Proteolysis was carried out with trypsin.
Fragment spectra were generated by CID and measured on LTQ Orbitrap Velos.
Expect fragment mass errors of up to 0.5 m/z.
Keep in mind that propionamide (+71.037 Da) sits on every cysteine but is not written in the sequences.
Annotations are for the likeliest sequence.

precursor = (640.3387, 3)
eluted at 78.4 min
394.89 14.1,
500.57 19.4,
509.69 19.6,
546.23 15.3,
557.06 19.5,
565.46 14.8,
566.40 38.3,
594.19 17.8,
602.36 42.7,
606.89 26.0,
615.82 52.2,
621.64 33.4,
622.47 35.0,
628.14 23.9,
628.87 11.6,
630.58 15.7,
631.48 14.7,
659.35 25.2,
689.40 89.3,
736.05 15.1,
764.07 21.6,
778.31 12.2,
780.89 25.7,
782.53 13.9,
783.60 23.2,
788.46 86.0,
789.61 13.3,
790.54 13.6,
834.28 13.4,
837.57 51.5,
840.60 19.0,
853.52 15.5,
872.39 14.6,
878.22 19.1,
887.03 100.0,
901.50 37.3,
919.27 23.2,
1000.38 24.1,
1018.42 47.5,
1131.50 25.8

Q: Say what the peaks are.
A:
- y7^2+, 394.89
- b9^2+, 509.69
- b5-H2O, 546.23
- y10^2+, 565.46
- b10^2+, 566.40
- y5, 602.36
- b11-H2O^2+, 606.89
- b11^2+, 615.82
- y11^2+, 621.64
- b12^2+, 659.35
- y6, 689.40
- y13^2+, 736.05
- b14^2+, 780.89
- y7, 788.46
- y7 13C, 789.61
- b15^2+, 837.57
- b16^2+, 887.03
- y8, 901.50
- b8, 919.27
- b9, 1018.42
- b10, 1131.50

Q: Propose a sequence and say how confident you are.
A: EDGFDLIEVLVSNEIVK (confidence 99%)

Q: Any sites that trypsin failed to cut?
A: No, none.

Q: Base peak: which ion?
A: m/z 887.03 represents b16^2+, namely the first 16 residues (EDGFDLIEVLVSNEIV), charge 2+.

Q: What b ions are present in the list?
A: b8, b9, b10, b11, b12, b14, b15 and b16.